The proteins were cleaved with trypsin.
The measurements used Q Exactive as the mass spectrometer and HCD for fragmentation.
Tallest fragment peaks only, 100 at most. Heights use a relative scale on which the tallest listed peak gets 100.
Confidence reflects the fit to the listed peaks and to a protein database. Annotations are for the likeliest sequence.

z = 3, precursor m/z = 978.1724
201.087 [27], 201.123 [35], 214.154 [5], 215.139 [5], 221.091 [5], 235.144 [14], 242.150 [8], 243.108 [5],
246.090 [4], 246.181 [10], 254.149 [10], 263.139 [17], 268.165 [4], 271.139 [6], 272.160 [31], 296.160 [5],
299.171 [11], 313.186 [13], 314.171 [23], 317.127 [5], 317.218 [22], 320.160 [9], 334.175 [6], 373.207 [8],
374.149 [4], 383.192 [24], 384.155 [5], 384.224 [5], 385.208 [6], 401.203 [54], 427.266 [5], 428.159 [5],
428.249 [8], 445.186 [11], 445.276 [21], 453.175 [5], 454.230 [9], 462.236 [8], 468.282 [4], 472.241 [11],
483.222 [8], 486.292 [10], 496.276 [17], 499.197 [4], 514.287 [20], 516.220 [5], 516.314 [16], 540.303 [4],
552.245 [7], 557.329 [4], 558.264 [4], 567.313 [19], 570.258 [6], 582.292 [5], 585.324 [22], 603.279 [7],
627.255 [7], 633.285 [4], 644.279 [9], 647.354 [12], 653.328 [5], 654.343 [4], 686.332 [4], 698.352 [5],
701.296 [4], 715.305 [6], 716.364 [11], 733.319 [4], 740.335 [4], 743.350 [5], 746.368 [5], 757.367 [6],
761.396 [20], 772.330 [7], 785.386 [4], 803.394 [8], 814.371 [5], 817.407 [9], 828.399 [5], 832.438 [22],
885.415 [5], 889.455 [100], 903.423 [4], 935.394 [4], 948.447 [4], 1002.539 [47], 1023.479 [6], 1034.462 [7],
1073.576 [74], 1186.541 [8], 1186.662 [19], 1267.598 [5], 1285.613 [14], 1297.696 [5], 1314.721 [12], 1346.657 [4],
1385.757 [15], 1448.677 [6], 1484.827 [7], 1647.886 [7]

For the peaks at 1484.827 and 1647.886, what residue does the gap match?
A difference of 163.059 is observed; it matches tyrosine (Y), residue mass 163.063.

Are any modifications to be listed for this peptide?
Modifications to report: none.

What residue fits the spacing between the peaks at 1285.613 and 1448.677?
Between the peaks lies a gap of 163.064, matching tyrosine (Y), for which the residue mass is 163.063.

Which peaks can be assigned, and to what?
- internal AE, 201.087
- b2+, 201.123
- internal QI-CO, 214.154
- internal YG, 221.091
- internal YV-CO, 235.144
- internal QI, 242.150
- internal GAN, 243.108
- internal NM, 246.090
- y2+, 246.181
- b3-H2O+, 254.149
- internal YV, 263.139
- internal AQA, 271.139
- b3+, 272.160
- internal LAE-H2O, 296.160
- internal VAQ, 299.171
- internal AQI, 313.186
- internal LAE, 314.171
- internal ANM, 317.127
- y3+, 317.218
- internal GYV, 320.160
- internal YVA, 334.175
- a4+, 373.207
- internal GANM, 374.149
- b4-H2O+, 383.192
- internal YGY, 384.155
- internal AQIA, 384.224
- internal AEIA, 385.208
- b4+, 401.203
- y4-H2O+, 427.266
- y4-NH3+, 428.249
- internal NMAQ, 445.186
- y4+, 445.276
- internal YVAQ, 462.236
- internal YGYV, 483.222
- a5+, 486.292
- b5-H2O+, 496.276
- b5+, 514.287
- y5+, 516.314
- a6+, 557.329
- b6-H2O+, 567.313
- b6+, 585.324
- y6+, 647.354
- b7-H2O+, 698.352
- b7+, 716.364
- y7+, 761.396
- b8-H2O+, 785.386
- b8+, 803.394
- y8+, 832.438
- y9+, 889.455
- b9-H2O+, 948.447
- y10+, 1002.539
- b10+, 1023.479
- y11+, 1073.576
- b11+, 1186.541
- y12+, 1186.662
- b12-H2O+, 1267.598
- b12+, 1285.613
- y13-NH3+, 1297.696
- y13+, 1314.721
- y14+, 1385.757
- b13+, 1448.677
- y15+, 1484.827
- y16+, 1647.886

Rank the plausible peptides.
SLAEIAMSYGYVYVAQIALGANMAQAVK (0.99)

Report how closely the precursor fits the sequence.
Calculated m/z 978.1698 implies an error of +2.7 ppm.